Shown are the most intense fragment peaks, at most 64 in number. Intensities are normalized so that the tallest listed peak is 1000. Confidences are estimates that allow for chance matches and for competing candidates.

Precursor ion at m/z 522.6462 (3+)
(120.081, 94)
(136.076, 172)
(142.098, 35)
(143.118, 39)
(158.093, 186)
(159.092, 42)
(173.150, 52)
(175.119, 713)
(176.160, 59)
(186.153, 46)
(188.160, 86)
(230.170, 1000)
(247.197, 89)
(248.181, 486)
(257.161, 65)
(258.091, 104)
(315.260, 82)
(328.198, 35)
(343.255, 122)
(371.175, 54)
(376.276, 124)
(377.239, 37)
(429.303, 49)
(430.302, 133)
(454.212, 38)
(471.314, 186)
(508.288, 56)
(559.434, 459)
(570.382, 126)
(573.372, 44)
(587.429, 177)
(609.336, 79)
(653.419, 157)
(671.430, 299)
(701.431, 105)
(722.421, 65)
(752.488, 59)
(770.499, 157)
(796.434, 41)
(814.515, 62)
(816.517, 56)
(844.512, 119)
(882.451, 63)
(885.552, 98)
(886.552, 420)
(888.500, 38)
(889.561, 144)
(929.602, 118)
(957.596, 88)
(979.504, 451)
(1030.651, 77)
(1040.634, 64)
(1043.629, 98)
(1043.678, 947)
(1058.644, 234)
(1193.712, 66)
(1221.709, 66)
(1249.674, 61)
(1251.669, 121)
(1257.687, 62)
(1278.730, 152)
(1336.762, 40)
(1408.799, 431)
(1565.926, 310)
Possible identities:
#1 (tmt)-K(tmt)PC(cam)LTYGLR (tentative, 50%)
#2 (tmt)-K(tmt)PC(cam)ITYGLR (tentative, 50%)
The I/L forms fit the peaks equally well.
Assigned peaks (first sequence): 136.076 [Y immonium], 158.093 [y1-NH3], 175.119 [y1], 230.170 [intact tag], 328.198 [y3-NH3], 371.175 [int(PC(cam)L)], 508.288 [y4], 559.434 [a1], 587.429 [b1], 609.336 [y5], 722.421 [y6], 816.517 [a3], 844.512 [b3], 882.451 [y7], 929.602 [a4], 957.596 [b4], 979.504 [y8], 1030.651 [a5], 1040.634 [b5-H2O], 1058.644 [b5], 1193.712 [a6], 1221.709 [b6], 1278.730 [b7], 1565.926 [precursor]

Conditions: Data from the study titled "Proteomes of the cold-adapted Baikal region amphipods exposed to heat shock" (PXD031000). Whole animals (pooled for small species); reduction with TCEP, alkylation with IAA, trypsin digestion and TMT 10-plex labelling on SP3 beads; nano-UPLC C18 150-min gradient, chip-based ESI, Q Exactive HCD. Experimental condition: organism: Eulimnogammarus cyaneus; material: whole body; mixed conditions: heat shock (24.6 °C, 24 h), control 6 °C before and after exposition, pooled reference. The digest was prepared with trypsin. For these measurements the instrument was Q Exactive. Peaks come from MaxQuant's processed lists, in which most multiply charged fragments are given as 1+.